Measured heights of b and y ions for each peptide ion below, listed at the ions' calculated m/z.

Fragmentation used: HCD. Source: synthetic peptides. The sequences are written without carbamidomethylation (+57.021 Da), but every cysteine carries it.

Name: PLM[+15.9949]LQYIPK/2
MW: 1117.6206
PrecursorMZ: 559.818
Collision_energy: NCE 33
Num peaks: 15
147.1128 52 y1
211.1441 48 b2
244.1656 100 y2
357.2496 7 y3
358.1795 23 b3
454.7491 5 y7++
471.2636 13 b4
511.2912 6 y8++
599.3221 26 b5
648.3715 6 y5
761.4556 9 y6
762.3855 26 b6
875.4695 11 b7
908.4910 15 y7
1021.5751 8 y8

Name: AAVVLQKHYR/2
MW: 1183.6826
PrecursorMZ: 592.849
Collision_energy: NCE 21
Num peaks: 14
175.1190 13 y1
242.1499 38 b3
338.1823 37 y2
341.2183 35 b4
454.3024 16 b5
472.2773 40 y7++
475.2412 100 y3
521.8115 19 y8++
603.3362 33 y4
710.4559 32 b7
731.3947 51 y5
844.4788 64 y6
943.5472 11 y7
1010.5782 11 b9

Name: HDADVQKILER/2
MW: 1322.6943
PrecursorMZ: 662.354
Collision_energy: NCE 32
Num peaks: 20
175.1190 42 y1
253.0931 100 b2
304.1616 4 y2
324.1302 16 b3
417.2456 9 y3
439.1572 28 b4
530.3297 14 y4
536.3115 13 y9++
538.2256 13 b5
593.8250 38 y10++
658.4246 18 y5
666.2842 13 b6
786.4832 30 y6
794.3792 5 b7
885.5516 36 y7
1000.5786 30 y8
1020.5472 3 b9
1071.6157 98 y9
1149.5898 4 b10
1186.6426 64 y10

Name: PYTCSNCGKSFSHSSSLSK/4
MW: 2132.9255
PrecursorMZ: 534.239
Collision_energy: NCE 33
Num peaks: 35
147.1128 51 y1
234.1448 49 y2
261.1234 57 b2
261.1501 5 y5++
347.2289 13 y3
362.1711 21 b3
373.1956 22 y7++
416.7116 17 y8++
434.2609 16 y4
471.2260 4 y13+++
490.2458 7 y9++
509.5432 7 b13+++
521.2930 45 y5
522.2017 13 b4
533.7618 67 y10++
538.2510 10 y15+++
567.5646 4 b15+++
591.5945 56 y16+++
597.8093 6 y11++
608.3250 96 y6
609.2337 5 b5
625.2771 74 y17+++
626.3200 26 y12++
634.2700 12 b17+++
679.6315 21 y18+++
695.2817 5 b12++
706.3354 31 y13++
745.3839 22 y7
763.3568 31 y14++
806.8729 100 y15++
832.4159 30 y8
886.8882 69 y16++
937.4120 33 y17++
979.4843 15 y9
1066.5164 26 y10

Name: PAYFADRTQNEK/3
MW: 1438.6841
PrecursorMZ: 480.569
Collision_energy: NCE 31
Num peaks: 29
147.1128 18 y1
169.0972 43 b2
276.1554 6 y2
332.1605 10 b3
388.2065 8 y6++
390.1983 6 y3
411.2007 1 b7++
445.7200 2 y7++
461.7245 1 b8++
479.2289 2 b4
481.2385 30 y8++
518.2569 2 y4
525.7538 2 b9++
550.2660 1 b5
554.7727 48 y9++
582.7753 3 b10++
619.3046 4 y5
636.3044 99 y10++
647.2966 2 b11++
665.2930 1 b6
671.8229 100 y11++
775.4057 5 y6
821.3940 1 b7
890.4326 4 y7
961.4697 13 y8
1050.5004 1 b9
1108.5382 9 y9
1164.5432 1 b10
1271.6014 1 y10

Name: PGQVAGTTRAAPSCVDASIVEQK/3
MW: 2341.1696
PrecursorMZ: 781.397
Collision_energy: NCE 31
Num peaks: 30
147.1128 10 y1
155.0815 12 b2
275.1714 19 y2
283.1401 84 b3
382.2085 28 b4
404.2140 15 y3
453.2456 14 b5
503.2824 17 y4
505.7725 7 b11++
597.8149 5 b13++
666.8268 6 y12++
703.3985 7 y6
727.3644 8 b15++
774.4356 11 y7
784.8779 6 b16++
820.3965 6 b17++
863.9125 7 b18++
866.4384 5 y16++
889.4625 15 y8
916.9622 4 y17++
920.4545 5 b19++
945.4729 57 y18++
980.9915 100 y19++
988.5309 9 y9
1010.5378 19 b11
1030.5256 39 y20++
1094.5549 8 y21++
1123.0657 25 y22++
1235.5936 6 y11
1332.6464 11 y12

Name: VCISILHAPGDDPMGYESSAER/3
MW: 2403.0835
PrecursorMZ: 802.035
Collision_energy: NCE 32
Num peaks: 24
175.1190 29 y1
260.1064 66 b2
304.1616 4 y2
373.1904 5 b3
462.2307 4 y4
549.2627 43 y5
563.7453 15 y10++
639.8110 4 b12++
678.3053 38 y6
755.8094 15 y14++
823.4495 10 b7
841.3687 25 y7
859.8574 10 y16++
894.4866 18 b8
898.3901 100 y8
916.3994 4 y17++
1015.4533 24 b19++
1016.4575 31 y19++
1029.4305 29 y9
1126.4834 63 y10
1163.5878 5 b11
1278.6147 18 b12
1510.6115 28 y14
1581.6486 5 y15